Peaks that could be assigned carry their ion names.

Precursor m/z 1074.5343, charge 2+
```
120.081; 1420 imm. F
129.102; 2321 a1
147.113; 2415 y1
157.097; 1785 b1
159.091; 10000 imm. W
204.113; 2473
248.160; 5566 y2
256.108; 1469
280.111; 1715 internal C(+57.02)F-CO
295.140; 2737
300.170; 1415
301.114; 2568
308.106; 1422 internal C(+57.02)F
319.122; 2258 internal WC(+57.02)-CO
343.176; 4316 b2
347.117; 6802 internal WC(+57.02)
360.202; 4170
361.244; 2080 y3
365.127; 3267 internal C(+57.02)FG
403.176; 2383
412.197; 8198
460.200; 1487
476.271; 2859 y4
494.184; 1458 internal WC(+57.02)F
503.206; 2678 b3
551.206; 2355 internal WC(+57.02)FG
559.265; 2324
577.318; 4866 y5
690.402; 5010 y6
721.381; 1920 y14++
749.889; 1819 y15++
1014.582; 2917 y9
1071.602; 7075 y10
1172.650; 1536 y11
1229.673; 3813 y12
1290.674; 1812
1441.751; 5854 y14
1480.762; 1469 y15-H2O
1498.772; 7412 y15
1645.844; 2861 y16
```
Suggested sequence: (+43.01)-IWC(+57.02)FGPDGTGPNILTDITK
Match confidence: 0.75

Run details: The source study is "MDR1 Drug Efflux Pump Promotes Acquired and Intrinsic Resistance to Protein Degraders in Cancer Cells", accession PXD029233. The analysed material came from Homo sapiens. Conditions of this sample: strain: SUM159; material: cancer cells; resistance: MZ1-resistant; extract: total proteome. enzyme=trypsin. The method of fragmentation was HCD.